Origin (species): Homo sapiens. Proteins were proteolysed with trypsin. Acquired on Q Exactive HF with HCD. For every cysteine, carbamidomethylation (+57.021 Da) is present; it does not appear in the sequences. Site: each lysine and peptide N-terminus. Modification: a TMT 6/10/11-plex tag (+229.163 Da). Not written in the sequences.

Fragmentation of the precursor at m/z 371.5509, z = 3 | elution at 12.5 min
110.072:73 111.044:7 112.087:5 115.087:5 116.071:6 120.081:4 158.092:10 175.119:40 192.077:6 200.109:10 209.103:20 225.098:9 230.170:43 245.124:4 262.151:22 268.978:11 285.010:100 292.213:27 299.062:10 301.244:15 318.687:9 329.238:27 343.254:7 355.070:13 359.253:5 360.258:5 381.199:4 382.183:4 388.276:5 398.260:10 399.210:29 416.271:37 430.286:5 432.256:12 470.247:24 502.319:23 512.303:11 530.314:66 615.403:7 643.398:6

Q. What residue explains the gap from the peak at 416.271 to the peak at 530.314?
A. Gap 114.043: asparagine (N), residue mass 114.043.

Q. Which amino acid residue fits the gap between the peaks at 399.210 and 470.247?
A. The peaks are 71.037 apart, matching alanine (A) with residue mass 71.037.

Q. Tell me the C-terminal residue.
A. The residue is arginine (R).

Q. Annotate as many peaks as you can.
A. {"imm H": 110.072, "imm R-17": 112.087, "y1-17": 158.092, "y1": 175.119, "y3(2+)": 200.109, "int. AH": 209.103, "int. HS": 225.098, "tag ion": 230.170, "y2-17": 245.124, "y2": 262.151, "a1": 301.244, "b1": 329.238, "y3-18": 381.199, "y3-17": 382.183, "a2": 388.276, "b2-18": 398.260, "y3": 399.210, "b2": 416.271, "y4": 470.247, "a3": 502.319, "b3-18": 512.303, "b3": 530.314, "a4": 615.403, "b4": 643.398}

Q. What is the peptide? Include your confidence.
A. VSNIAHSR, 99%

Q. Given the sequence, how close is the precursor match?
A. The theoretical value, m/z 371.5506, yields a relative error of +0.7 ppm.

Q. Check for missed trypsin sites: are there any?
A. It has none.

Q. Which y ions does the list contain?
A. y1, y2, y3 and y4.

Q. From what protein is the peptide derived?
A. PWWP domain-containing protein 2A (PWWP2A, Q96N64), residues 388 to 395.